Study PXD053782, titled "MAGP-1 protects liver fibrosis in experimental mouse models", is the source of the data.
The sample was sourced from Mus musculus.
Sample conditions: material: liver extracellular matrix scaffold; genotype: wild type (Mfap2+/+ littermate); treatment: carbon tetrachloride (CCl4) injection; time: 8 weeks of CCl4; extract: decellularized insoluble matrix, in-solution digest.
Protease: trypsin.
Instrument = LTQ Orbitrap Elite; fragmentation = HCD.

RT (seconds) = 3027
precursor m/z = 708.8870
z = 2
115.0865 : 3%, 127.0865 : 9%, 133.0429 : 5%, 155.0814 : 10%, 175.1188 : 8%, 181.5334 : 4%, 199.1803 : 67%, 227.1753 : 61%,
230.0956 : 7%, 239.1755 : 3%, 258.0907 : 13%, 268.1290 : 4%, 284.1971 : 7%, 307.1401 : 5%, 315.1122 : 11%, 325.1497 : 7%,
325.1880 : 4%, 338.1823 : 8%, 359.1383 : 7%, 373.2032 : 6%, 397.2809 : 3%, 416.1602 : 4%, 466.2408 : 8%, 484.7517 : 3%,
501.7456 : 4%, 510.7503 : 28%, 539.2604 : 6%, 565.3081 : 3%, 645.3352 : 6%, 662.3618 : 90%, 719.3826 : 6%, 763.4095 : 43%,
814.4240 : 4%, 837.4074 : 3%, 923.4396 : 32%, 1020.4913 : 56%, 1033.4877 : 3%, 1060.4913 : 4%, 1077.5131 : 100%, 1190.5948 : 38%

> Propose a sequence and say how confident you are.
LLLGPC[+57.0215]TPVQYR
Reliability: very high
Other candidates: none found

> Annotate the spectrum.
1077.5131 is y9 | 662.3618 is y5 | 199.1803 is a2 | 227.1753 is b2 | 1020.4913 is y8 | 763.4095 is y6 | 1190.5948 is y10 | 923.4396 is y7 | 510.7503 is y8++ | 258.0907 is PC[+57.0215] internal | 315.1122 is GPC[+57.0215] internal | 155.0814 is GP internal | 127.0865 is GP-CO internal | 175.1188 is y1 | 338.1823 is y2 | 466.2408 is y3 | 284.1971 is LLG internal | 359.1383 is PC[+57.0215]T internal | 230.0956 is PC[+57.0215]-CO internal | 539.2604 is y9++ | 373.2032 is y6-H2O++ | 645.3352 is y5-NH3 | 133.0429 is Imm-C(cam) | 416.1602 is GPC[+57.0215]T internal | 325.1880 is PVQ internal | 1060.4913 is y9-NH3 | 501.7456 is y8-H2O++ | 397.2809 is b4 | 565.3081 is y4